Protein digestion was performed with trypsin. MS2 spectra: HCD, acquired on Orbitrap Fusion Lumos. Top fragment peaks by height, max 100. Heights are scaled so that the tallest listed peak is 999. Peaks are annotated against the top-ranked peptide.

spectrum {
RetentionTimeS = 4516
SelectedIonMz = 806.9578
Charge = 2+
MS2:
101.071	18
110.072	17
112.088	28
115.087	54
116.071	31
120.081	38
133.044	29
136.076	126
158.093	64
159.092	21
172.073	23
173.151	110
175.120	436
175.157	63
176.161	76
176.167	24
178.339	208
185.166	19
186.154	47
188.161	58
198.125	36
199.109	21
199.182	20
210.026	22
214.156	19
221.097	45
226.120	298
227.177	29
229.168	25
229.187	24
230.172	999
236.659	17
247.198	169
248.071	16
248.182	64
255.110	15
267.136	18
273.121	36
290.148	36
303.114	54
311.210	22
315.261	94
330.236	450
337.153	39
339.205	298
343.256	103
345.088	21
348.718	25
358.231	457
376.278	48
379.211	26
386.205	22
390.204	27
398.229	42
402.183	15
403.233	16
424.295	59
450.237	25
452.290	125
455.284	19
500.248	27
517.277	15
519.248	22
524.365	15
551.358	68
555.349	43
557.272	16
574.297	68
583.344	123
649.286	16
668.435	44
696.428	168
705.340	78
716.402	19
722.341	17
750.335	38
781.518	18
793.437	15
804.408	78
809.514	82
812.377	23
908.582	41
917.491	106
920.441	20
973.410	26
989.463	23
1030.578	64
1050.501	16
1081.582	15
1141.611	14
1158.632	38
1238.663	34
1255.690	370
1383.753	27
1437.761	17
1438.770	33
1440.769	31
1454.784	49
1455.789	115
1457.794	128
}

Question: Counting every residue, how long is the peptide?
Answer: Its length is 12 residues.

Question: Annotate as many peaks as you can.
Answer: y1 +R (175.120) | y2 +D (290.148) | y3 +L (403.233) | y4 +N (517.277) | y5 +G (574.297) | y6 +M (705.340) | y7 +V (804.408) | y8 +I (917.491) | y9 +L (1030.578) | y10 +Q (1158.632) | y11 +P (1255.690) | b1 +[TMT6plex]-Q (358.231) | b2 +P (455.284) | b3 +Q (583.344) | b4 +L (696.428) | b5 +I (809.514) | b6 +V (908.582) | y1-NH3 (158.093) | y2-NH3 (273.121) | y3-NH3 (386.205) | y4-NH3 (500.248) | y5-NH3 (557.272) | y10-NH3 (1141.611) | y11-NH3 (1238.663) | a1 (330.236) | a3 (555.349) | a4 (668.435) | a5 (781.518) | internal MGN (303.114) | internal PQL (339.205) | internal VMGN (402.183) | internal PQLI (452.290) | internal PQLIV (551.358) | imm Q (101.071) | imm R-NH3 (112.088) | tag ion (230.172)

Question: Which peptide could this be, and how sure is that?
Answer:
* [TMT6plex]-QPQLIVMGNLDR (near certain)

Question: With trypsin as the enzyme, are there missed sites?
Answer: None.

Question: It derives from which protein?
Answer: Protocadherin-1 (PCDH1, Q08174, Homo sapiens), residues 229 to 240 (shared; other genes: 2).

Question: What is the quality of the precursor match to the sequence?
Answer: Calculation gives m/z 806.9558, hence an error of +2.5 ppm.